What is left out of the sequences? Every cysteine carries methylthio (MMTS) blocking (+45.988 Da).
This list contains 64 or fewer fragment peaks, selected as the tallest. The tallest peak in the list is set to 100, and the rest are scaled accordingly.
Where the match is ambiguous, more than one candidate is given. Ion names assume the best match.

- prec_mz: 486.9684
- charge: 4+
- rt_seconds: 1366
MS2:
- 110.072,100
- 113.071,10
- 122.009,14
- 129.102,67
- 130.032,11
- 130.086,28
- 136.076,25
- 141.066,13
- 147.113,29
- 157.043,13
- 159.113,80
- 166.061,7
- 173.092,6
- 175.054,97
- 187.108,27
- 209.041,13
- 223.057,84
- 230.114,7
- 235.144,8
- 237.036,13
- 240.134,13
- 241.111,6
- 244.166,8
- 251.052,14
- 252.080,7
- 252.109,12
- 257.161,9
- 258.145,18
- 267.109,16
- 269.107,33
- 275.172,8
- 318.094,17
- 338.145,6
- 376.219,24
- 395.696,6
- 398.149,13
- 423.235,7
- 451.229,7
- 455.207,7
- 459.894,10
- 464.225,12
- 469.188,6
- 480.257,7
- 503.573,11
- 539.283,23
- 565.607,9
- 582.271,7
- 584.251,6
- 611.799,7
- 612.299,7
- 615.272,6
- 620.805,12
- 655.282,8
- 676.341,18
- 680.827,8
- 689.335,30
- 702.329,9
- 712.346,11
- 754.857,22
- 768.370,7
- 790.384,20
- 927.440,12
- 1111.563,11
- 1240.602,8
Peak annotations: {"147.113": "y1", "275.172": "y2", "376.219": "y3", "539.283": "y4", "676.341": "y5", "790.384": "y6", "395.696": "y6++", "927.440": "y7", "464.225": "y7++", "1111.563": "y9", "1240.602": "y10", "620.805": "y10++", "689.335": "y11++", "459.894": "y11+++", "754.857": "y12++", "503.573": "y12+++", "565.607": "y14+++", "615.272": "y15+++", "251.052": "b2", "129.102": "y1-H2O", "130.086": "y1-NH3", "257.161": "y2-H2O", "258.145": "y2-NH3", "611.799": "y10-H2O++", "612.299": "y10-NH3++", "680.827": "y11-NH3++", "223.057": "a2", "159.113": "int. SV-CO", "187.108": "int. SV", "209.041": "int. CS-CO", "230.114": "int. TQ", "237.036": "int. CS", "241.111": "int. MH-CO", "252.109": "int. HN", "267.109": "int. HE", "269.107": "int. MH", "338.145": "int. HEA", "398.149": "int. MHE", "451.229": "int. HEAL", "455.207": "int. SVMH", "469.188": "int. MHEA", "110.072": "imm H", "136.076": "imm Y"}
Putative peptide: TCSVMHEALHNHYTQK - 99%
Modified residues: only the fixed ones
Theoretical neutral mass: 1943.8441 Da
Explained intensity: 75%
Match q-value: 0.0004
Measured neutral mass: 1943.844 Da
Specificity: one end was not made by the enzyme

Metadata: Species listed for the study: Caenorhabditis elegans and Homo sapiens. Experimental condition: strain: HEK293; material: cells; extract: anti-HA immunoprecipitate; method: Q Exactive HF, HCD. Protease for the digest: trypsin. Fragmentation = HCD.